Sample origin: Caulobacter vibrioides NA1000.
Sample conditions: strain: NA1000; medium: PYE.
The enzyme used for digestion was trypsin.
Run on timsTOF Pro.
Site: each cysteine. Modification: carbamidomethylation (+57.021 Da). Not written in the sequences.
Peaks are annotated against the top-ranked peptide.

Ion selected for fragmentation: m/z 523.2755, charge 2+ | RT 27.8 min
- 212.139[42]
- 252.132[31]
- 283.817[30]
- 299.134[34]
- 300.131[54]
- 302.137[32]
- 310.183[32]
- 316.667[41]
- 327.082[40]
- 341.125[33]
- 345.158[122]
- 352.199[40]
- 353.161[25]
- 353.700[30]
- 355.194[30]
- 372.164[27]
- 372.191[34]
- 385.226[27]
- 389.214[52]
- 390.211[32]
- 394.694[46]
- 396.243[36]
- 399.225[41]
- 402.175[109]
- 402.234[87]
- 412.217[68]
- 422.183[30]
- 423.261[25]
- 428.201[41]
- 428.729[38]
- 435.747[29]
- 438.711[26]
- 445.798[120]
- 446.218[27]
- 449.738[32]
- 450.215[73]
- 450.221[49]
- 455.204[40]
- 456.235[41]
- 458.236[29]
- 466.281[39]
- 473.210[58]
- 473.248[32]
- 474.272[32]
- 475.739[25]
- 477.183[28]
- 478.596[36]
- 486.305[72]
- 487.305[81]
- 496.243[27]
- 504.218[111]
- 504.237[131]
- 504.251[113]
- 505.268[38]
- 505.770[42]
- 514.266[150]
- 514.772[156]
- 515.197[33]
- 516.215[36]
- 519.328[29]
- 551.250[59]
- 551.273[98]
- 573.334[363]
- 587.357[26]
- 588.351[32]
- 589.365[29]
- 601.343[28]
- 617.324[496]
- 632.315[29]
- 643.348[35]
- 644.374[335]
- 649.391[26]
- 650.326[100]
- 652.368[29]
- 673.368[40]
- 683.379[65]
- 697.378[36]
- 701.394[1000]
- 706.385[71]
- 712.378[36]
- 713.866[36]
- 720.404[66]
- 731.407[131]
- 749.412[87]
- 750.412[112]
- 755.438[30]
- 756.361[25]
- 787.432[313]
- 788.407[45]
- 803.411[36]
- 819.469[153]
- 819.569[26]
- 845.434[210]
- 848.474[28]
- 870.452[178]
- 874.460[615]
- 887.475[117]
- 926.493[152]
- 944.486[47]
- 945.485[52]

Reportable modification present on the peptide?
No, there is none to report.

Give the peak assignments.
486.31 -> y4, 573.33 -> y5, 644.37 -> y6, 701.39 -> y7, 887.48 -> y8, 944.49 -> y9, 345.16 -> b3, 402.18 -> b4, 473.21 -> b5, 683.38 -> y7-18, 870.45 -> y8-17, 926.49 -> y9-18, 455.20 -> b5-18, 756.36 -> b8-18, 514.27 -> precursor-18(2+), 372.16 -> int GWGA, 399.23 -> int STLP, 945.49 -> y9 isotope

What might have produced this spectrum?
  TGWGASTLPR 0.99
Likely also present: ITHLPTGVVVTSSEK (3+), giving 352.20 -> b3, 450.22 -> y4, 720.40 -> b7, 819.47 -> b8, 848.47 -> y8